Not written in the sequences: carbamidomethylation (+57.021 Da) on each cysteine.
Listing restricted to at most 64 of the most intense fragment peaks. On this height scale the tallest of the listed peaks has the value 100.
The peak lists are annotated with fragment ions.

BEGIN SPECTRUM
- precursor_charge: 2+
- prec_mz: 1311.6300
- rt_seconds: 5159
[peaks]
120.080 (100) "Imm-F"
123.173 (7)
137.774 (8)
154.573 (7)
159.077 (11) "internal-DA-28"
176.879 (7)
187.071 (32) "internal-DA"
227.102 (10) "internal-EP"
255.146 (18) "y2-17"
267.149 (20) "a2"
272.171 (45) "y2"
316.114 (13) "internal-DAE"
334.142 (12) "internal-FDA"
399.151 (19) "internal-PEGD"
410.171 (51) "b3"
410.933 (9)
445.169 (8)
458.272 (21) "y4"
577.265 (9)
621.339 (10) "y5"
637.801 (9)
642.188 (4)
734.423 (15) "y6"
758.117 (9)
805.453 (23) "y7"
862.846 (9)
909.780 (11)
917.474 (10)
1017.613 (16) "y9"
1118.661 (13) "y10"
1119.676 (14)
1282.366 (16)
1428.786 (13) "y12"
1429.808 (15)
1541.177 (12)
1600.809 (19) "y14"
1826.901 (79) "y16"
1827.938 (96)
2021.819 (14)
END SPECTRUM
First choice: FFDAEGEPEGDFYTVLALYSVPR
How sure: 99%
Theoretical neutral mass: 2621.2326 Da
Precursor mass error: +4.9 ppm
Explained intensity: 66%
Bonds covered: 11 of 22
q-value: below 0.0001
From protein: Lipoprotein (FUT82_13800, A0A0B7GT51)
Position in protein: 146-168

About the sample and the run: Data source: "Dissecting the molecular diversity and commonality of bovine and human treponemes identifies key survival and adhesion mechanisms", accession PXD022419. Sample conditions: material: cell pellet. The proteins had been digested by trypsin. MS used: Q Exactive.